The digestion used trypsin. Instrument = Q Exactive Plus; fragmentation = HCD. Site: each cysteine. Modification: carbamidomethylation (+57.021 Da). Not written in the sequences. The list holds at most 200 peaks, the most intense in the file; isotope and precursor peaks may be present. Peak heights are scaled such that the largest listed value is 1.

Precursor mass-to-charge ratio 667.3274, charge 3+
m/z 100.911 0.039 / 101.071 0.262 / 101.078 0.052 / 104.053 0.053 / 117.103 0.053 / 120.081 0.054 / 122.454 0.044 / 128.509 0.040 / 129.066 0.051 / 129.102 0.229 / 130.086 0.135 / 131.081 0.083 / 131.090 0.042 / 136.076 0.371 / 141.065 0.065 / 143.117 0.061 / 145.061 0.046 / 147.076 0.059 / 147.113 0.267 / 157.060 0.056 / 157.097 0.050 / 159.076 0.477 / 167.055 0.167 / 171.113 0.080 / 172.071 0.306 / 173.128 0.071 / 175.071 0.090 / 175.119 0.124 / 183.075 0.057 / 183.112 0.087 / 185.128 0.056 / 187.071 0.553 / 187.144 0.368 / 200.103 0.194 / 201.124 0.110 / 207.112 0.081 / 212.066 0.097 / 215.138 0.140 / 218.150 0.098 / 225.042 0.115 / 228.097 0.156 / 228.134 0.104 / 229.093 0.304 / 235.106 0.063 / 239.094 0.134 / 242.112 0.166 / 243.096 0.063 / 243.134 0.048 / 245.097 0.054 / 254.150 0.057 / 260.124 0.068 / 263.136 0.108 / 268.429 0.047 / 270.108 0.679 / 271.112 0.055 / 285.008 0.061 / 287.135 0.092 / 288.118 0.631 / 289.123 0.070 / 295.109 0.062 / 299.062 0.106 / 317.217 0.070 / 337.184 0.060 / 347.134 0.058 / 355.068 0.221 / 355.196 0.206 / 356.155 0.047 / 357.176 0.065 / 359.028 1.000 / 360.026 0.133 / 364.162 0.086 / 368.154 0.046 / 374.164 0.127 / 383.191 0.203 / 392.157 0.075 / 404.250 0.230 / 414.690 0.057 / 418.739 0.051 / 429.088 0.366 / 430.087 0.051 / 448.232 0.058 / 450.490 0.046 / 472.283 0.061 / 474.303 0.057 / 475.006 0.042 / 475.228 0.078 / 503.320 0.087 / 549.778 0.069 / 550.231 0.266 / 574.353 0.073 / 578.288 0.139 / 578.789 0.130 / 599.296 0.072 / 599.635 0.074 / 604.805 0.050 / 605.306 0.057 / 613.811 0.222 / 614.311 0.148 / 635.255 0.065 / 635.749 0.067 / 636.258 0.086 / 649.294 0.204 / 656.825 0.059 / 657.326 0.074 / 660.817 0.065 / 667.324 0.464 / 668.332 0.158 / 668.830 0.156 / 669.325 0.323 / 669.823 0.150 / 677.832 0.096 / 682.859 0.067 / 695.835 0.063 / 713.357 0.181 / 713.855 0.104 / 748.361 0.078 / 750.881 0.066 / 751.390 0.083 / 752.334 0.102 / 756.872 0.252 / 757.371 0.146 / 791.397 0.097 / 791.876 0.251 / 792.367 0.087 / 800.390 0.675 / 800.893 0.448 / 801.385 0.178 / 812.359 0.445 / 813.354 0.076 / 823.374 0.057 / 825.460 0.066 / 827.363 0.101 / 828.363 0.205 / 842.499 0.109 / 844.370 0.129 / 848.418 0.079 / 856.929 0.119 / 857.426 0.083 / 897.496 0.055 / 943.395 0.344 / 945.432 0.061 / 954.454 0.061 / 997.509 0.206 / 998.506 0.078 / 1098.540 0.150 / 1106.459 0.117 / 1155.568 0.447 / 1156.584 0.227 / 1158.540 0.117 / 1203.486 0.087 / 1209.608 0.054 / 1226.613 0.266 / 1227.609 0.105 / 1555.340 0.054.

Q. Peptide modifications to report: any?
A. No.

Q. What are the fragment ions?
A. b3-H2O = 270.108, y17^2+ = 800.390, b3 = 288.118, b2 = 187.071, a2 = 159.076, precursor^3+ = 667.324, y17^2+ isotope = 800.893, y12 = 1155.568, int(TI-CO) = 187.144, y14-NH3^2+ = 669.325, y1 = 147.113, y13 = 1226.613, imm(Q) = 101.071, y16^2+ = 756.872, y17-NH3^2+ = 791.876, y4 = 404.250, y1-H2O = 129.102, y13^2+ = 613.811, y10 = 997.509, b9-NH3 = 828.363, b4-H2O = 383.191, int(AQ) = 200.103, y15^2+ = 713.357, y11 = 1098.540, y14-NH3^2+ isotope = 669.823, y13^2+ isotope = 614.311, y16^2+ isotope = 757.371, int(TI) = 215.138, y12^2+ = 578.288, y1-NH3 = 130.086, y12^2+ isotope = 578.789, int(SSAQ) = 374.164, y18^2+ = 856.929, int(IS) = 201.124, y13 isotope = 1227.609, y15^2+ isotope = 713.855, y17-H2O^2+ = 791.397, y14^2+ = 677.832, int(SAQ) = 287.135, int(SS) = 175.071, y5 = 503.320, int(IS-H2O) = 183.112, y18^2+ isotope = 857.426, int(AV) = 171.113, y18-NH3^2+ = 848.418, y16-NH3^2+ = 748.361, y10 isotope = 998.506, y6 = 574.353, int(IS-CO) = 173.128, b3 isotope = 289.123, y3 = 317.217, y11^2+ = 549.778, a3 = 260.124, y8 = 825.460, int(AV-CO) = 143.117, int(SS-CO) = 147.076, y13-NH3^2+ = 605.306, int(SS-H2O) = 157.060, b3-H2O isotope = 271.112, int(AG) = 129.066, y13-H2O^2+ = 604.805, int(SG) = 145.061

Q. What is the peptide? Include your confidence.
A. DATISSAQAGTGDNHAVSGLK [99%]

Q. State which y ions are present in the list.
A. y1, y3, y4, y5, y6, y8, y10, y11, y12, y13, y14, y15, y16, y17 and y18.

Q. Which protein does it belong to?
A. Glycosyltransferase (AXG93_2817s1160, A0A176W3X4), residues 223 to 243.

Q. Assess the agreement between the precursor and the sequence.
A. The calculated m/z comes out at 667.3275, for an error of -0.1 ppm.